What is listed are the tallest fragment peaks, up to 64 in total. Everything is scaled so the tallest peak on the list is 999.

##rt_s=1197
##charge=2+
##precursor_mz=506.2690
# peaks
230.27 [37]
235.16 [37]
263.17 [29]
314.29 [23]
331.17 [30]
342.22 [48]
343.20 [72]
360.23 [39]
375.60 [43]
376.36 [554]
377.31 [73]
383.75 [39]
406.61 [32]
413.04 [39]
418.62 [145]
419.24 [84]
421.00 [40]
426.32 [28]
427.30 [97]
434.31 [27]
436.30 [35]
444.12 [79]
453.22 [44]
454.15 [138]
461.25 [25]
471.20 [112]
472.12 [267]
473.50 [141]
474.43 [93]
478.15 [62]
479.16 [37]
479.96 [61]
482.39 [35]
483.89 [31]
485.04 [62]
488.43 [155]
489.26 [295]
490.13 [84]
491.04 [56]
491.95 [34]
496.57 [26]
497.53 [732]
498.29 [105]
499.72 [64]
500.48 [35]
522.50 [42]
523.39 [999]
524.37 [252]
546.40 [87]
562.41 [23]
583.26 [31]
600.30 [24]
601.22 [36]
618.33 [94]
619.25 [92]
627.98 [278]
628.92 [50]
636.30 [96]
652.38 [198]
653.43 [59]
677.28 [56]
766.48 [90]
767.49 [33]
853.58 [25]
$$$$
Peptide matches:
1. TGSNEFK[+229.1629]	secure, 98%
Elemental formula: C41[13C]4H71N10[15N]O15
Monoisotopic mass: 1010.5236 Da
Mass error: -0.1 ppm
Bond coverage: 5 of 6
Measured neutral mass: 1010.523 Da
Explained peaks: 523.39 y2, 497.53 precursor-H2O++, 376.36 y1, 489.26 b5, 472.12 b5-NH3, 524.37 y2 13C, 652.38 y3, 471.20 b5-H2O, 427.30 y5++, 636.30 b6, 618.33 b6-H2O, 766.48 y4, 490.13 b5 13C, 377.31 y1 13C, 343.20 b4-NH3, 653.43 y3 13C, 342.22 b4-H2O, 360.23 b4, 767.49 y4 13C, 461.25 a5, 853.58 y5

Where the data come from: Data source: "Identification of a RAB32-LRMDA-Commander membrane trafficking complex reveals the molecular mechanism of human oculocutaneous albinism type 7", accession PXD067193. Source species: Homo sapiens. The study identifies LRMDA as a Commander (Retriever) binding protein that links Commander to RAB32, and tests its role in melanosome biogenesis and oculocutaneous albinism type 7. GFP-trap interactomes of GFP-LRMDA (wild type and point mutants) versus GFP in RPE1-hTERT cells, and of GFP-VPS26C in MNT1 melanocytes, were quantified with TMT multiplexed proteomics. The proteins underwent trypsin digestion. The fragments were produced by CID. Expect fragment mass errors of up to 0.5 m/z.